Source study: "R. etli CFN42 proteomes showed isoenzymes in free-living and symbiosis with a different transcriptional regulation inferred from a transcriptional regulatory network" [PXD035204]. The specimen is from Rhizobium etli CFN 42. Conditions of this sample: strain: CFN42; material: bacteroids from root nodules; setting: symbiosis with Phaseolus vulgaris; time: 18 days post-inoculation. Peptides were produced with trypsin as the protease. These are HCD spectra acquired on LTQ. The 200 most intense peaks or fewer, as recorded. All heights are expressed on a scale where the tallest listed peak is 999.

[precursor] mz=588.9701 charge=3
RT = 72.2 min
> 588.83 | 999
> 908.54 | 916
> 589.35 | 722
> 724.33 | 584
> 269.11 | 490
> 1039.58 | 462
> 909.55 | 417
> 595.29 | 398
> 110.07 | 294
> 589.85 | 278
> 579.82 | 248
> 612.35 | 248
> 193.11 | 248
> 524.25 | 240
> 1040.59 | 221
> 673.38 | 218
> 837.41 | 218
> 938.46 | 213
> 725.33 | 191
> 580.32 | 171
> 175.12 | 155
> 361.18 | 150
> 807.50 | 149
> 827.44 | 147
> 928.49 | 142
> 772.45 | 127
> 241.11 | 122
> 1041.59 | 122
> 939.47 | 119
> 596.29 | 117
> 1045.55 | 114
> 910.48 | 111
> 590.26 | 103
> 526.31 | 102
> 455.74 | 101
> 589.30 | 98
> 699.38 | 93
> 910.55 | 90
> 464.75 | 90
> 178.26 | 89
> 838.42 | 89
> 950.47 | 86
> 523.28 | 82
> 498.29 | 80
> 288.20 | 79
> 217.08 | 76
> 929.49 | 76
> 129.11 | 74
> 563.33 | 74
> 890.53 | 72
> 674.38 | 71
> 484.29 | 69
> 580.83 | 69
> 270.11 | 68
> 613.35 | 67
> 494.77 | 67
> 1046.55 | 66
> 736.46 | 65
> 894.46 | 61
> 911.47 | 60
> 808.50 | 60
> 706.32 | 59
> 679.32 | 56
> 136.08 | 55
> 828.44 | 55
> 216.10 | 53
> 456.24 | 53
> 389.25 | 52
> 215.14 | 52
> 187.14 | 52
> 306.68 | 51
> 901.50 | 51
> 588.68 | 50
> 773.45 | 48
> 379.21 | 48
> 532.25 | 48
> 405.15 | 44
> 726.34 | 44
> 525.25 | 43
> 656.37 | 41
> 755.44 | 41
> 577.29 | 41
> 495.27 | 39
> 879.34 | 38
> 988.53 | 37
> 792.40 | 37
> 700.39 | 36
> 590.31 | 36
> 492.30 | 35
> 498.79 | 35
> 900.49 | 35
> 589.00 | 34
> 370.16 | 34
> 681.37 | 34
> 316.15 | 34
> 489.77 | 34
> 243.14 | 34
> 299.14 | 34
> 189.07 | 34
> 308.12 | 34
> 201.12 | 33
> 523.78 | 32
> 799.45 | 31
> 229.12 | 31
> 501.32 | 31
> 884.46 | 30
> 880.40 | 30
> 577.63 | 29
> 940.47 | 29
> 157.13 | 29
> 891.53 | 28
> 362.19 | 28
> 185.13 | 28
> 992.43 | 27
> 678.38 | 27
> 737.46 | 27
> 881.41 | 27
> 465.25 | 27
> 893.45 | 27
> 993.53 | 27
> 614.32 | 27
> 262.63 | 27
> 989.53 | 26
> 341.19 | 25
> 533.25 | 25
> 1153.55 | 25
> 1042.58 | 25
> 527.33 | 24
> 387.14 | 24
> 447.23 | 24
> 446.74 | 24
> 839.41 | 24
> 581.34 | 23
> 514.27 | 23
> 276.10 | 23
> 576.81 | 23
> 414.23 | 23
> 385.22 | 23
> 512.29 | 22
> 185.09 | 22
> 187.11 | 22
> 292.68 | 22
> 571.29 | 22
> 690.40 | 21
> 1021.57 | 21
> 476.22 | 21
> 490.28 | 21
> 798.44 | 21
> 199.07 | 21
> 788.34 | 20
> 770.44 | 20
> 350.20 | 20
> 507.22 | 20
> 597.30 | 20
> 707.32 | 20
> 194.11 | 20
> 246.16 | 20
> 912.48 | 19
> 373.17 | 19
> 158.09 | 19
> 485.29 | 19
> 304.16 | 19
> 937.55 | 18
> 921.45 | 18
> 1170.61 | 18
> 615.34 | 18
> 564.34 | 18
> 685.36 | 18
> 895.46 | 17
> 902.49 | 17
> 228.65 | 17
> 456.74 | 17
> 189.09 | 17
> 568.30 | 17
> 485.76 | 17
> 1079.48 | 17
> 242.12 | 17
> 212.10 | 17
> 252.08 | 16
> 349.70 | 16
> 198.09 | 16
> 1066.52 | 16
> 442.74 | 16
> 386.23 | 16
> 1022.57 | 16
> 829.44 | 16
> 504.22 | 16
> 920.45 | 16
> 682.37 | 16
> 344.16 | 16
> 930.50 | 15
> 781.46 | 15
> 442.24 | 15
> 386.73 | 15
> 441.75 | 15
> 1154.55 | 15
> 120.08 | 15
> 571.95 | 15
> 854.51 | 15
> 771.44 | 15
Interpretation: LRDVQSQTLEAYGER (very high, 99%)
Modifications: none; Calculated mass: 1763.8802 Da; Share of listed intensity explained: 31%; Bond coverage: 12 of 14; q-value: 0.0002; Protein: Hypothetical conserved protein (RHE_CH03019, Q2K5V0); Position in protein: 122-136; Order taken from the database: L1-D3
What each peak is: immonium Y at 136.08; y1-NH3 at 158.09; y1 at 175.12; y4(2+) at 262.63; y2 at 304.16; b5(2+) at 306.68; b6-H2O(2+) at 341.19; y3-NH3 at 344.16; b6(2+) at 350.20; y3 at 361.18; y3 iso1 at 362.19; b3 at 385.22; b7(2+) at 414.23; b8-H2O(2+) at 455.74; b8-H2O(2+) iso1 at 456.24; b8-H2O(2+) iso2 at 456.74; b8(2+) at 464.75; b8(2+) iso1 at 465.25; b4 at 484.29; b4 iso1 at 485.29; y4-NH3 at 507.22; b9-H2O(2+) at 512.29; y4 at 524.25; y4 iso1 at 525.25; b10-H2O(2+) at 576.81; y5 at 595.29; y5 iso1 at 596.29; y5 iso2 at 597.30; b5 at 612.35; b5 iso1 at 613.35; b6-H2O at 681.37; b6 at 699.38; b6 iso1 at 700.39; y6-H2O at 706.32; y6-H2O iso1 at 707.32; y6 at 724.33; y6 iso1 at 725.33; y6 iso2 at 726.34; a7 at 799.45; b7 at 827.44; b7 iso1 at 828.44; b7 iso2 at 829.44; y7 at 837.41; y7 iso1 at 838.42; y7 iso2 at 839.41; a8 at 900.49; b8-H2O at 910.48; b8-H2O iso1 at 911.47; b8-H2O iso2 at 912.48; y8-H2O at 920.45; b8 at 928.49; b8 iso1 at 929.49; b8 iso2 at 930.50; y8 at 938.46; y8 iso1 at 939.47; y8 iso2 at 940.47; y9 at 1066.52; y10 at 1153.55; y10 iso1 at 1154.55; b10 at 1170.61